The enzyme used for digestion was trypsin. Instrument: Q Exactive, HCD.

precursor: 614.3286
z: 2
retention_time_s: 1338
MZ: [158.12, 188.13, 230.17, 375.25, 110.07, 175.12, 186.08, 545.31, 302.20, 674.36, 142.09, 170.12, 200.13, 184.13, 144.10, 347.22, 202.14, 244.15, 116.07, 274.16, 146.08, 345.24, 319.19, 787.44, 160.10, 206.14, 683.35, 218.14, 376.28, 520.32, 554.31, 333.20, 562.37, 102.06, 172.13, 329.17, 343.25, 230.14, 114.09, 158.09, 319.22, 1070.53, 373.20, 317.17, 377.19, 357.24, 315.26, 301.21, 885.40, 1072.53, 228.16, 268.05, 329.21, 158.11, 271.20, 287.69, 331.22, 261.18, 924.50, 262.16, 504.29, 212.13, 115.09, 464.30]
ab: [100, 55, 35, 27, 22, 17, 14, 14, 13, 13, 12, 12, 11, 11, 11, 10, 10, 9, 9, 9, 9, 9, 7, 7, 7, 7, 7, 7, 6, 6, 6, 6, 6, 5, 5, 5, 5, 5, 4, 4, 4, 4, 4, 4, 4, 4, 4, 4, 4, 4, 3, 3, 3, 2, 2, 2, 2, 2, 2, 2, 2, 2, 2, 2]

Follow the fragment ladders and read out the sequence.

The precursor sits at m/z 614.3286 with charge 2+, so the neutral mass is 1226.643 Da.

y series read C-terminus first; origin at water plus a proton (19.018):
y1 175.12: +156.10 = R
y ion 554.31: +379.19 = a stretch that the mass alone does not identify
y ion 683.35: +129.04 = E
y ion 885.40: +202.05 = tentatively D + S, order unknown
Spacing between the final y ion and MH+: 342.25 = L/I with the terminal +229.16

b-ion ladder, read starting at the N-terminus, from a single proton (1.007):
b1 343.25: +342.24 = L/I with the terminal +229.16
b3 545.31: +202.06 = tentatively A + M, or D + S, order unknown
b4 674.36: +129.05 = E
b5 787.44: +113.08 = L/I
b6 924.50: +137.06 = H
Step from the final b ion to the whole peptide (MH+ - H2O): 285.14 = tentatively E + R, or V + W, order unknown

Across the two ladders, b 924.50 to the complement of y 175.12: 129.04 = E

Reading, N- to C-terminus: (tmt)-L[gap 202.06]ELHER (unresolved stretches are given as masses). L stands for leucine or isoleucine, which have the same mass.

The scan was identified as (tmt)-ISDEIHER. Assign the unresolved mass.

- SD: calculated 202.059, observed 202.06
The whole peptide comes to 1226.646 Da, against 1226.643 measured.

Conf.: very high
Interpreted peaks:
mz,ion
102.06,imm(E)
110.07,imm(H)
158.09,y1-NH3+
175.12,y1+
230.17,whole tag
315.26,a1+
343.25,b1+
545.31,b3+
554.31,y4+
674.36,b4+
683.35,y5+
787.44,b5+
885.40,y7+
924.50,b6+